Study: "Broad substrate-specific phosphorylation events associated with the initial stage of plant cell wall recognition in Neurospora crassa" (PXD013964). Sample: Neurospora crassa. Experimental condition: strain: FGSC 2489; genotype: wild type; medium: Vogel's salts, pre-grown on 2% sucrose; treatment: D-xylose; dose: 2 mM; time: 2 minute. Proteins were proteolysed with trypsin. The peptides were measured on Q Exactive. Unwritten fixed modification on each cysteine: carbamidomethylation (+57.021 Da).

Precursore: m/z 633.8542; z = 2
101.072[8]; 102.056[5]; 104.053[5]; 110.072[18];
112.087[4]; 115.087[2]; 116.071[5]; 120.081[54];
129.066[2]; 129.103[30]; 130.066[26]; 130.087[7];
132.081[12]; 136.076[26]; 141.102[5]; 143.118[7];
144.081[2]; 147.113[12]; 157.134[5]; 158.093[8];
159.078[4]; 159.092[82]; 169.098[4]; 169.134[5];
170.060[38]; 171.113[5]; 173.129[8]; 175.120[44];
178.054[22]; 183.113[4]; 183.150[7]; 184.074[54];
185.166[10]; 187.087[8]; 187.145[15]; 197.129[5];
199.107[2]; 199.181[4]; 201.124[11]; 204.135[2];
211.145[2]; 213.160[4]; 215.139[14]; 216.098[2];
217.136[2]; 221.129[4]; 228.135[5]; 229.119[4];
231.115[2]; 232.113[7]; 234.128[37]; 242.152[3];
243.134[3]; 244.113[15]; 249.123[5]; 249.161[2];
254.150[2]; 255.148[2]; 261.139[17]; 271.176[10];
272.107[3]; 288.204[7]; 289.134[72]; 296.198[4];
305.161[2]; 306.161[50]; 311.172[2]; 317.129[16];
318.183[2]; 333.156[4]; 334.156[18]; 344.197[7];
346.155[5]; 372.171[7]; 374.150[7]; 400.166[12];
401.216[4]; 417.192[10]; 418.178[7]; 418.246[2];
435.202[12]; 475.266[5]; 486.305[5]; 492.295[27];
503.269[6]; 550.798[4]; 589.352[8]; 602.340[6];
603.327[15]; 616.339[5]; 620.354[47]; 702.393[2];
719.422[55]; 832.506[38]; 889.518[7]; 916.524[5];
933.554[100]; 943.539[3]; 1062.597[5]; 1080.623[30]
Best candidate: WFTLVQGFLR - 99%
Modified residues: none
Chemical formula: C63H91N15O13
Monoisotopic mass: 1265.6921 Da
Error: +1.4 ppm
Bond coverage: 8 of 9
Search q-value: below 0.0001
Organism: Neurospora crassa
Fragment ions:
* 101.072 = Q immonium
* 112.087 = R-NH3 immonium
* 120.081 = F immonium
* 158.093 = y1-NH3
* 159.092 = W immonium
* 175.120 = y1
* 185.166 = LV-CO internal
* 187.145 = TL-CO internal
* 197.129 = TL-H2O internal
* 213.160 = LV internal
* 215.139 = TL internal
* 221.129 = FT-CO internal
* 228.135 = VQ internal
* 231.115 = FT-H2O internal
* 249.123 = FT internal
* 271.176 = y2-NH3
* 288.204 = y2
* 306.161 = a2
* 318.183 = GFL internal
* 333.156 = QGF internal
* 334.156 = b2
* 417.192 = b3-H2O
* 418.246 = y3-NH3
* 435.202 = b3
* 475.266 = y4-NH3
* 492.295 = y4
* 603.327 = y5-NH3
* 620.354 = y5
* 702.393 = y6-NH3
* 719.422 = y6
* 832.506 = y7
* 916.524 = y8-NH3
* 933.554 = y8
* 1080.623 = y9